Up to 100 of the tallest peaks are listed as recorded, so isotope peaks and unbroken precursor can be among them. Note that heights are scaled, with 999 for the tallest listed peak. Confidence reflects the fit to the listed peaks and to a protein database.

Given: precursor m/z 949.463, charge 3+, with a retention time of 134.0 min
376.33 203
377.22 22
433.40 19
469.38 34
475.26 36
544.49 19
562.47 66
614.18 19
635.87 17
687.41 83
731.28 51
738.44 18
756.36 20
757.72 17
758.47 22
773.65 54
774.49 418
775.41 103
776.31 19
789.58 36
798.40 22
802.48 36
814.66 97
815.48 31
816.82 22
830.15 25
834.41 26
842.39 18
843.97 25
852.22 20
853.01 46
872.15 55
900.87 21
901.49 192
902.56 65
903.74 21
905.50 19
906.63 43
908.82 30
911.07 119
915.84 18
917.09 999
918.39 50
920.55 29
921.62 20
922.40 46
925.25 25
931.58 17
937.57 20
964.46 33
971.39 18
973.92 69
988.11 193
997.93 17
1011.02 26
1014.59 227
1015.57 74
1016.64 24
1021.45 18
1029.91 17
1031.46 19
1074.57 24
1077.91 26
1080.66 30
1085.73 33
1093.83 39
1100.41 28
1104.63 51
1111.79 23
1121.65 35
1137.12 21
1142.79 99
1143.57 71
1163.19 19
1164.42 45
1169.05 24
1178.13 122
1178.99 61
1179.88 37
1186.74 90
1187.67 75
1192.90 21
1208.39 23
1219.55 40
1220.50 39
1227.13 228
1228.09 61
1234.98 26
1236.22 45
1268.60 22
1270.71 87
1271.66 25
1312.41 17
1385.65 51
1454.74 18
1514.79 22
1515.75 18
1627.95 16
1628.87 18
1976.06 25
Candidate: [TMT6plex]-ESQIDVLQQDELDS[Phospho]YPDSVK[TMT6plex] (almost certain, 98%)
Formula: C114[13C]8H195N26[15N]2O47P; Intensity explained: 50%; Backbone bonds with an ion: 17 of 19; From protein: Nectin-3 (NECTIN3, Q9NQS3)
Fragment annotation: 376.33 = y1, 377.22 = y1+i, 469.38 = y6^2, 475.26 = y2, 562.47 = y3, 687.41 = b4, 731.28 = y10^2, 774.49 = y5, 775.41 = y5+i, 802.48 = b5, 814.66 = b12^2, 853.01 = y12^2, 872.15 = b13^2, 901.49 = b6, 902.56 = b6+i, 906.63 = b14-98^2, 920.55 = y6-17, 921.62 = y6-17+i, 937.57 = y6, 988.11 = b15-98^2, 1014.59 = b7, 1015.57 = b7+i, 1080.66 = y16^2, 1085.73 = b16^2, 1104.63 = y7, 1121.65 = y8-98, 1137.12 = y17^2, 1142.79 = b8 or b17^2, 1186.74 = b18^2, 1219.55 = y8, 1227.13 = b19-18^2, 1270.71 = b9, 1271.66 = b9+i, 1385.65 = b10, 1514.79 = b11, 1515.75 = b11+i, 1627.95 = b12, 1628.87 = b12+i

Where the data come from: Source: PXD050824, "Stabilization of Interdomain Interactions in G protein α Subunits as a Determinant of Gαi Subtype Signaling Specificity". Derived from Homo sapiens. On-bead tryptic digestion of proximity-labeled proteins, TMT 11-plex labeling, high-pH reversed-phase fractionation into eight fractions; nanoLC C18 50 cm, Orbitrap Fusion with multinotch SPS-MS3 quantitation. Protein digestion was performed with trypsin. The spectra come from Orbitrap Fusion, and fragmentation was by CID. Fragments were measured at unit resolution, so match them within 0.5 m/z.